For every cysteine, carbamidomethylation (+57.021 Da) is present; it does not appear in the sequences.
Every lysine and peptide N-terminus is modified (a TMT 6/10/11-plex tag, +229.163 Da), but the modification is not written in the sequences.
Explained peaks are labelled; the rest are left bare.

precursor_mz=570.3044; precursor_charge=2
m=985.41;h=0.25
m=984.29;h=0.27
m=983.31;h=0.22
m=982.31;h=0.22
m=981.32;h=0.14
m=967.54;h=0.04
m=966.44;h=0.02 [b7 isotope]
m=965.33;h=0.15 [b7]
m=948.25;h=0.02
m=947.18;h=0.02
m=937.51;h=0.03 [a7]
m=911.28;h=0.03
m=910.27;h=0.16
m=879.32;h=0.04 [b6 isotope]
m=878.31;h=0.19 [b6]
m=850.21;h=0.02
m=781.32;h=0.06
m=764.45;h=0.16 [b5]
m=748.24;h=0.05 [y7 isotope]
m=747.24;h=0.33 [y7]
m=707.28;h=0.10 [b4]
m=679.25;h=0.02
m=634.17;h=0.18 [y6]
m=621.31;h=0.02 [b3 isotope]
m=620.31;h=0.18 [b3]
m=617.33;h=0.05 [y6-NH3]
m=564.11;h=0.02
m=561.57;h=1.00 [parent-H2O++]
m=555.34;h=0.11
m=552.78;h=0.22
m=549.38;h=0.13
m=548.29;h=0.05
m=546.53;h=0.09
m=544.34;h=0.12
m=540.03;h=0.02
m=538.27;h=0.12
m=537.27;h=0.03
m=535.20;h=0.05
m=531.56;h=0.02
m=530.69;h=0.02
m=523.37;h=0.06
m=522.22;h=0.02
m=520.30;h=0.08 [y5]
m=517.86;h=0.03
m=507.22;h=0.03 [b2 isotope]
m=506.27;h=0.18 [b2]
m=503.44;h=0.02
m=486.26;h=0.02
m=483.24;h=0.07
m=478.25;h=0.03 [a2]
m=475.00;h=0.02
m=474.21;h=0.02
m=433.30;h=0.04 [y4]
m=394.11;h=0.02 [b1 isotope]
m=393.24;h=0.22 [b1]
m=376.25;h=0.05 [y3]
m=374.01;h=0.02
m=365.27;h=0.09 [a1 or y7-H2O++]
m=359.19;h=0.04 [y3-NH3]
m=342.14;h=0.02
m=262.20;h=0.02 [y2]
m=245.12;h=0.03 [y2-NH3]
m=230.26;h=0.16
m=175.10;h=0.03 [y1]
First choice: YLNSGNSR [0.99]
Mods: only the fixed ones; Backbone bonds with an ion: 7 of 7; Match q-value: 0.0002; From protein: Hepatocyte growth factor receptor (Met, P16056); Position in protein: 680-687; Taxon: Mus musculus; Precursor neutral mass: 1138.594 Da; Order taken from the database: none

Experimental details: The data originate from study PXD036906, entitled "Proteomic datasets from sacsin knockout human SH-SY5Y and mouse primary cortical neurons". The material is from Mus musculus. The digest was prepared with trypsin. MS/MS fragmentation: CID. The fragment scans are low resolution (about ±0.5 m/z).